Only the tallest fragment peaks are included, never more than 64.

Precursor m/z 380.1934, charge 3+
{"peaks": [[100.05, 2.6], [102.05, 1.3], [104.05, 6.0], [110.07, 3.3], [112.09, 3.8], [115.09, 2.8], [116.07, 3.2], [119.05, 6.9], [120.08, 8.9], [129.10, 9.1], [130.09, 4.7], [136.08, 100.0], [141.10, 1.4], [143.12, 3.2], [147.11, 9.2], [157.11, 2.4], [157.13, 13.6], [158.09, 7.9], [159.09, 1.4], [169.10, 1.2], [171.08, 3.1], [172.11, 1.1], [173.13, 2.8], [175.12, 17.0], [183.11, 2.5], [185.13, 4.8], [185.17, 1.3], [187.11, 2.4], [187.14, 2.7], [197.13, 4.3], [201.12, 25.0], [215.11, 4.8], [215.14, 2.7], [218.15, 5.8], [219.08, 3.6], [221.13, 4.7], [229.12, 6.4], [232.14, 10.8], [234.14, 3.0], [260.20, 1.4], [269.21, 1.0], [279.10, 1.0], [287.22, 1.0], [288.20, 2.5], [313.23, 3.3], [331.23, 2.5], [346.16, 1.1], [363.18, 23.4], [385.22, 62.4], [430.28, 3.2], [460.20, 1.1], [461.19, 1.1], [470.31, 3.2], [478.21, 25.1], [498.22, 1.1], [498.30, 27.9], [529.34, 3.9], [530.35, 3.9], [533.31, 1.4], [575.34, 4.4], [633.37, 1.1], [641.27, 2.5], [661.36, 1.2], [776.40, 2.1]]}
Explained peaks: {"y1": 175.12, "y2": 232.14, "y3": 363.18, "y4": 478.21, "y5": 641.27, "b3": 385.22, "b4": 498.30, "b5": 661.36, "y1-18": 157.11, "y1-17": 158.09, "y2-17": 215.11, "y3-17": 346.16, "y4-18": 460.20, "a4": 470.31, "a5": 633.37, "int ID-28": 201.12, "int ID": 229.12, "int YD": 279.10, "imm M": 104.05, "imm R-17": 112.09, "imm Y": 136.08}
Call: RIDLYDMGR, probability 99%
Modified residues: none
Formula: C48H79N15O15S
Error: -1.5 ppm
Explained intensity: 69%
Cleavages seen: 6 of 8
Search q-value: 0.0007
Protein match: AAA+ ATPase domain-containing protein (PCOR1329_LOCUS67048, A0ABN9WG62)
Location: 125-133

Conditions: Species sampled: Prorocentrum donghaiense. Sample conditions: material: cells (field phytoplankton); setting: coastal sea, dinoflagellate bloom area; extract: tryptic peptides, high-pH reversed-phase fraction. enzyme=trypsin. Instrument used: Q Exactive HF. Fragmentation used: HCD.